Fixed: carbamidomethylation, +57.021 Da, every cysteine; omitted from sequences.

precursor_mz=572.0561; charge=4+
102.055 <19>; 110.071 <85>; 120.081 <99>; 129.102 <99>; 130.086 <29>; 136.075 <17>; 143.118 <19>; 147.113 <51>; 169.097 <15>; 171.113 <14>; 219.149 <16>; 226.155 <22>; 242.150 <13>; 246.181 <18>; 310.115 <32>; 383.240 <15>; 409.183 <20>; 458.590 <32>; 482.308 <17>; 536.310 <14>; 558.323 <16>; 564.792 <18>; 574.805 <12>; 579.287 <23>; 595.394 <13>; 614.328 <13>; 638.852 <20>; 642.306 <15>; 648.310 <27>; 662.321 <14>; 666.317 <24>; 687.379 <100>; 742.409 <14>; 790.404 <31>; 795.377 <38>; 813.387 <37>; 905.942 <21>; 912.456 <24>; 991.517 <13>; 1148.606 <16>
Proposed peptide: N(deam)GHVGISFVPKETGEHLVHVK, very high
Bonds covered: 13 of 20 | Source protein: Filamin-A (FLNA, P21333) | Protein positions: 2004-2024 | Protein's organism: Homo sapiens | Observed mass: 2284.195 Da | Residues the ladder does not order: N1-H3, G5-I6, E12-H16
Fragment ions:
mz,ion
687.38,y12(2+)
120.08,imm F
129.10,y1-18
110.07,imm H
147.11,y1
795.38,b8-18
813.39,b8
310.12,b3
458.59,y12(3+)
130.09,y1-17
648.31,b7-18
666.32,b7
912.46,b9
579.29,b6
226.16,internal PK
409.18,b4
638.85,y11(2+)
143.12,internal GI-28
102.06,imm E
246.18,y2
482.31,y4
1148.61,y10
383.24,y3
642.31,internal PKETGE
171.11,internal GI
595.39,y5
574.81,y10(2+)

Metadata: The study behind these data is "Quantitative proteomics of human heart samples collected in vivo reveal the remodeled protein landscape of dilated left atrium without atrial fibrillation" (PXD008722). The sample material stems from Homo sapiens. Conditions of this sample: material: right atrium biopsy; clinical group: mitral valve regurgitation; fraction: 9. The digesting enzyme was trypsin. Instrument and fragmentation method: Q Exactive, HCD.